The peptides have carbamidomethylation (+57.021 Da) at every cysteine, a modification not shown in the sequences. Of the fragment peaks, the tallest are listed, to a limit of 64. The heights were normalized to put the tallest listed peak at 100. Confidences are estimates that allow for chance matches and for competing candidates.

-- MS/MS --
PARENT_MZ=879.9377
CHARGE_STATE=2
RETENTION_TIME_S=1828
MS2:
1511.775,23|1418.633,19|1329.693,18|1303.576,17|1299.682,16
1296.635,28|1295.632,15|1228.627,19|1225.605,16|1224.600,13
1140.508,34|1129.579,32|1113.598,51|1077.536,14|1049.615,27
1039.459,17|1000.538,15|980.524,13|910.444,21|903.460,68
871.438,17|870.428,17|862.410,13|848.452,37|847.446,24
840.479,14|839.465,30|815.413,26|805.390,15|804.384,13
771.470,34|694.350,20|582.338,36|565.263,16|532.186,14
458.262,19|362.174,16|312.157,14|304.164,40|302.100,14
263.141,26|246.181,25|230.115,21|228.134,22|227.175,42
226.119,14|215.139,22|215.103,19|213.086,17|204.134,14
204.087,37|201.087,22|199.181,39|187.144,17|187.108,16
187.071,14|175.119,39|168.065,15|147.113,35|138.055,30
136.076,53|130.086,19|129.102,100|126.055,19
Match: AETQTVENDPITELAK
Match probability: 0.90
Lower-ranked matches: ITDGEEPLPQIM[+15.9949]VDGK at M+1 [0.10]
More than one sequence is compatible with the scan.
Chemical formula: C74H123N19O30; Precursor error: -4.2 ppm; Intensity explained: 20%; Bond coverage: 7 of 15; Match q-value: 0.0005; Observed mass: 1757.861 Da; Residues whose order the peaks leave open: A1-E2, T3-Q4, N8-D9, P10-A15
Fragment matches, assuming the first:
y1+ 147.113
y7+ 771.470
y9+ 1000.538
y10+ 1129.579
y11+ 1228.627
y12+ 1329.693
b2+ 201.087
y1-H2O+ 129.102
y1-NH3+ 130.086
precursor-NH3++ 871.438

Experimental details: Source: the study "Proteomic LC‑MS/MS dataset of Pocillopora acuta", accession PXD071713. The sample derives from Pocillopora acuta. Sample conditions: material: whole larvae (pool of 10); time: planula larva. The sample was digested using trypsin. Acquisition: HCD on Q Exactive HF.